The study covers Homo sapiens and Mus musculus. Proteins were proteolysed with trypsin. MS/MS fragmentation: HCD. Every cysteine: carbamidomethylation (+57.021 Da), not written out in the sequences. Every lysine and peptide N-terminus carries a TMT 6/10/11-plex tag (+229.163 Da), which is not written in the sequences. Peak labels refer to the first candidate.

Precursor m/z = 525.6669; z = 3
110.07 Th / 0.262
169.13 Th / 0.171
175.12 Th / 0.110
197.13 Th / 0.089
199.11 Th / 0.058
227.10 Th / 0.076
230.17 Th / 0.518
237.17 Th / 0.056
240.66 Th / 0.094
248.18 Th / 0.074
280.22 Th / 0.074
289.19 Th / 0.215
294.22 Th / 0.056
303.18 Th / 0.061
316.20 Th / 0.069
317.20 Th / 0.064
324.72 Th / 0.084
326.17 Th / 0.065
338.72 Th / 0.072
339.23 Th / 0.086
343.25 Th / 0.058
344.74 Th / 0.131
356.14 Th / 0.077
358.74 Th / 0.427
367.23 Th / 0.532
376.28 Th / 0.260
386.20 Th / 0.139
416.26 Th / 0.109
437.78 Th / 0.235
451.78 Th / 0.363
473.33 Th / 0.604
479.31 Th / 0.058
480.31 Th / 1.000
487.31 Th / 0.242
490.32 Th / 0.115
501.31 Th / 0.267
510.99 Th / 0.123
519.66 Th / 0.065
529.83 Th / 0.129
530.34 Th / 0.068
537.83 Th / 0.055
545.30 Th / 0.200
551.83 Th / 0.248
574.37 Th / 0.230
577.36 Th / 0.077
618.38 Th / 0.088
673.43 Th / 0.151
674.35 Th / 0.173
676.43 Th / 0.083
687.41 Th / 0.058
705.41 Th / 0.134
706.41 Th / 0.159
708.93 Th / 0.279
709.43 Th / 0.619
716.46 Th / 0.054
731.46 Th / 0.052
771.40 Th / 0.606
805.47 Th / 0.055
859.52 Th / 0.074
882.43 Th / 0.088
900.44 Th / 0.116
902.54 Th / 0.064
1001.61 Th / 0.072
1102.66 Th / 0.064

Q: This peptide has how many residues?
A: 7 residues in total.

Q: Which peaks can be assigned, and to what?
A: {"473.33": "y2", "230.17": "tag ion", "358.74": "b2++", "451.78": "b3++", "501.31": "b4++", "376.28": "y1", "551.83": "b5++", "574.37": "y3", "859.52": "y5", "1001.61": "b4", "519.66": "parent-H2O+++", "902.54": "b3", "1102.66": "b5", "237.17": "y2++", "294.22": "b1++", "716.46": "b2"}

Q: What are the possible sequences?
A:
1) KEWVTPK (99%)
Probably co-isolated: IFSQHLQNK, 3+, precursor 524.98. Ions: b2 490.32, b3 577.36, y3 618.38, b4 705.41, y4 731.46